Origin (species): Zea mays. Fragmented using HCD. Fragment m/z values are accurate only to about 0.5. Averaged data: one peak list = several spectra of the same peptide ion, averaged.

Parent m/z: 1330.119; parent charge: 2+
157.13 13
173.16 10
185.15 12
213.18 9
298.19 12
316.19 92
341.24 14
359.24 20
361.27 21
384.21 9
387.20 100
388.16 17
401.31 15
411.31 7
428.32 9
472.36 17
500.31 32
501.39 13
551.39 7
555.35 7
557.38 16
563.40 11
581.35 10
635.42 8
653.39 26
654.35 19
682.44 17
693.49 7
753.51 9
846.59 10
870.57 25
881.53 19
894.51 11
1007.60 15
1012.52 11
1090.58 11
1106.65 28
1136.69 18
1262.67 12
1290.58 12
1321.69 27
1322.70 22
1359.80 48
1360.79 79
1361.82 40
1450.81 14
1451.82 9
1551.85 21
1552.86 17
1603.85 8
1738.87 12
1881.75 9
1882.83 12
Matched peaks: y4 at 361.27; y6 +PV at 557.38; y9 +PDT at 870.57; y10 +H at 1007.60; y13 +WGA at 1321.69; y14 +E at 1450.81; y15 +T at 1551.85; b3 +TDV at 316.19; b4 +A at 387.20; b5 +I at 500.31; b3-18 at 298.19; b10-18 at 1090.58; a4 at 359.24; a5 at 472.36; a6 at 635.42; a9 at 894.51; b4 isotope at 388.16; b5 isotope at 501.39; y13 isotope at 1322.70; y14 isotope at 1451.82; y15 isotope at 1552.86
Suggested sequence: TDVAIYDGSWTEWGAHPDTPVATAV (strong, 90%)
Chemical formula: C120H171N29O40
Calculated mass: 2658.2238 Da
Explained intensity: 49%
Residues the ladder does not order: T1-V3, Y6-W10, W13-A15, P17-T19, P20-V21, A22-V25